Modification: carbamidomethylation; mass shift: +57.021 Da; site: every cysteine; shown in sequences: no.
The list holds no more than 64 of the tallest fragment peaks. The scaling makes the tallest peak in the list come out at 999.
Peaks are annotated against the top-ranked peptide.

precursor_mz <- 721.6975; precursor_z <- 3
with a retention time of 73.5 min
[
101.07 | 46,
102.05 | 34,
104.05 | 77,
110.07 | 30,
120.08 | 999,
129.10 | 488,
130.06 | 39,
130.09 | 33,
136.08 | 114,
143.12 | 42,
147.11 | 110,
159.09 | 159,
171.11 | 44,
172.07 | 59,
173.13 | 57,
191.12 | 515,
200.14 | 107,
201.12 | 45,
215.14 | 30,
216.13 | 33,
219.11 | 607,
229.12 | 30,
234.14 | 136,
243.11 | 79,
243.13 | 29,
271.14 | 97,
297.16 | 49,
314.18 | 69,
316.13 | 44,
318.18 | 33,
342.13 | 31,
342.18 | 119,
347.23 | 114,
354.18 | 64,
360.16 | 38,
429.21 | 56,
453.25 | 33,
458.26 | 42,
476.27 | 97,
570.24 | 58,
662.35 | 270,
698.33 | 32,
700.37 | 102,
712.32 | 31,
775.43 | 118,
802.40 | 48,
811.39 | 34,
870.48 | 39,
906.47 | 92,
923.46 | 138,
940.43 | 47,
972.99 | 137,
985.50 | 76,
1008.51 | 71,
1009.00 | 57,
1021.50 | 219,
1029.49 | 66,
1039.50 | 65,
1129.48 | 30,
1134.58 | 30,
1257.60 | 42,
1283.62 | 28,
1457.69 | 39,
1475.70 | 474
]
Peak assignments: 147.11 is y1 +K | 234.14 is y2 +S | 347.23 is y3 +L | 476.27 is y4 +E | 662.35 is y5 +W | 775.43 is y6 +L | 906.47 is y7 +M | 1021.50 is y8 +D | 1134.58 is y9 +I | 1475.70 is y12 +PDE | 802.40 is y13²⁺ +K | 923.46 is y16²⁺ +GNA | 972.99 is y17²⁺ +V | 1008.51 is y18²⁺ +A | 219.11 is b2 +FA | 318.18 is b3 +V | 1029.49 is b10 | 1257.60 is b12 +ID | 129.10 is y1-H2O | 130.09 is y1-NH3 | 216.13 is y2-H2O | 458.26 is y4-H2O | 1457.69 is y12-H2O | 191.12 is a2 | 143.12 is int AV-CO | 171.11 is int AV | 172.07 is int GN | 173.13 is int LS-CO | 200.14 is int AK | 201.12 is int LS | 215.14 is int EI-CO | 229.12 is int ID | 243.11 is int GNA | 243.13 is int EI | 271.14 is int VGN | 314.18 is int NAK | 316.13 is int WE | 342.13 is int PDE | 342.18 is int AVGN | 360.16 is int IDM | 429.21 is int LWE | 570.24 is int PDEID | 102.05 is Imm-E | 104.05 is Imm-M | 120.08 is Imm-F | 159.09 is Imm-W
Ranking:
- FAVGNAKPDEIDMLWELSK (prob. 0.99)
Formula: C98H151N23O30S; Calculated mass: 2162.0718 Da; Share of listed intensity explained: 87%; Bonds covered: 14 of 18; Neutral mass: 2162.071 Da

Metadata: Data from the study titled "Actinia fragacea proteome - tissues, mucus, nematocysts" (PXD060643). Organism: Actinia fragacea. Conditions of this sample: material: nematocysts; extract: SDT buffer protein extract, trypsin digest. The proteins were cleaved with trypsin. Spectrometer: Q Exactive HF.